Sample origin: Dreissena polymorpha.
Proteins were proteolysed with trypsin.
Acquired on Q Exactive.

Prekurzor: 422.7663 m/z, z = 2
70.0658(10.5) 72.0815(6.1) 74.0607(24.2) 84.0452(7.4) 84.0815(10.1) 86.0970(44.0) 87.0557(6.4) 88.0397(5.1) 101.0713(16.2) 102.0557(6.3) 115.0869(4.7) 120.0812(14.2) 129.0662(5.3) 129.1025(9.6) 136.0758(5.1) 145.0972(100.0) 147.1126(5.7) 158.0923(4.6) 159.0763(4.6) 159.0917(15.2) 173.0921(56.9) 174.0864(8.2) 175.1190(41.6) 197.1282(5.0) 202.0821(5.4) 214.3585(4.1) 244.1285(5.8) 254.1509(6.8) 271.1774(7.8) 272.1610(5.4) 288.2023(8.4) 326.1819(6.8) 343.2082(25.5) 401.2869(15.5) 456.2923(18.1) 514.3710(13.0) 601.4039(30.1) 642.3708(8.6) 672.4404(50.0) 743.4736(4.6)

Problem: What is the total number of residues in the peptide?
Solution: The peptide is 8 residues long.

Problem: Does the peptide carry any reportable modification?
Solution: No reportable modification.

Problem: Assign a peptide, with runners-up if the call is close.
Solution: TAASIILR [99%]

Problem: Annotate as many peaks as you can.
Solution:
145.10 a2
173.09 b2
672.44 y6
86.10 L/I immonium
175.12 y1
601.40 y5
74.06 a1
401.29 y3
514.37 y4
288.20 y2
271.18 y2-NH3
254.15 internal ASI-H2O
244.13 b3
272.16 internal ASI
159.08 internal AS
158.09 y1-NH3
743.47 y7

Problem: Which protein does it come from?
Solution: T-complex protein 1 subunit alpha (DPMN_102628, A0A9D4LJC9), residues 374 to 381.

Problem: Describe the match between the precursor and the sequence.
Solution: Taking 422.7662 as the calculated m/z, the error equals +0.3 ppm.

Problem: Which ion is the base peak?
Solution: The peak at m/z 145.0972 is a2: the first 2 residues (TA), charge 1+, minus CO.